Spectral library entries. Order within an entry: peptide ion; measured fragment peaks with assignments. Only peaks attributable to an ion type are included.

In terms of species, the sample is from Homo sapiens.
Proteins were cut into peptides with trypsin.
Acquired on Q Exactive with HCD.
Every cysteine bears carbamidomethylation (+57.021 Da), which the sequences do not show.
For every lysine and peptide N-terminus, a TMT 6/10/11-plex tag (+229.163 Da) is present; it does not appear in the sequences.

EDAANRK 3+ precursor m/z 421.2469
102.0553	5	E immonium
112.0872	11	R-NH3 immonium
230.1701	100	tag ion
258.1782	3	y2-NH3++
315.2003	4	y3-NH3++
331.2177	4	a1+
359.2126	10	b1+
376.2754	34	y1+
394.7505	27	y5++
452.2639	4	y6++
474.2396	50	b2+
515.3506	5	y2-NH3+
545.2745	20	b3+
616.3130	8	b4+
629.3936	9	y3-NH3+
631.3624	5	p++
700.4302	5	y4-NH3+
730.3553	4	b5+
P(correct): 99%